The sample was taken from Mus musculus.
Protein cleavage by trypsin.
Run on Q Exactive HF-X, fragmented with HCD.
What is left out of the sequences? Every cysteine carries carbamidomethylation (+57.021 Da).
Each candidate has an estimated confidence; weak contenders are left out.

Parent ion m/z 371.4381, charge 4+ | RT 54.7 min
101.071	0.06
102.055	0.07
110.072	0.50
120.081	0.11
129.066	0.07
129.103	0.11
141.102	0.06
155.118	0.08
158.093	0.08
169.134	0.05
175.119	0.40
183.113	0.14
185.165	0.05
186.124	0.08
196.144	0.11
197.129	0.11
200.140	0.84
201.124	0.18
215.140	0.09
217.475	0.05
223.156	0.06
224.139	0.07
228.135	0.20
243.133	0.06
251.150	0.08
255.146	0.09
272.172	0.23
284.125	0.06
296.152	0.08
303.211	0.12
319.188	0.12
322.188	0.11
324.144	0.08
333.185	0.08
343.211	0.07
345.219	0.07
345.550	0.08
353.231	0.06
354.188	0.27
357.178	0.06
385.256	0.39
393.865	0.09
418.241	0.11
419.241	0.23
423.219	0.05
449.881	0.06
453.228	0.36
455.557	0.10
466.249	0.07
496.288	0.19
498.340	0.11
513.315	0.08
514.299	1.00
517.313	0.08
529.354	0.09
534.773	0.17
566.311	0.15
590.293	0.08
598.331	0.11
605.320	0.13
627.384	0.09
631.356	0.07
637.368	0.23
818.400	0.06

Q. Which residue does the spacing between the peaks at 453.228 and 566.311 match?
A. That is a gap of 113.083, so it matches leucine or isoleucine (L/I) (residue mass 113.084).

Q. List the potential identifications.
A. TNAQHLDHIMFR, 99%

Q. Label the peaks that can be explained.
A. imm H 110.072, y1 175.119, y3 453.228, y8++ 534.773, y4 566.311, imm F 120.081, y2 322.188, y1-NH3 158.093, y9-NH3++ 590.293, y7++ 466.249, y6 818.400, imm Q 101.071, y10+++ 423.219

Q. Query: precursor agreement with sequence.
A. +2.4 ppm, based on a calculated m/z of 371.4372.

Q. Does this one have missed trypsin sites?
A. None present.

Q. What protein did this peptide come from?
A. Phosphoacetylglucosamine mutase (Pgm3, Q9CYR6), residues 30 to 41.

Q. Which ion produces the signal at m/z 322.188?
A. m/z 322.188, ion y2, the last 2 residues (FR), charge 1+.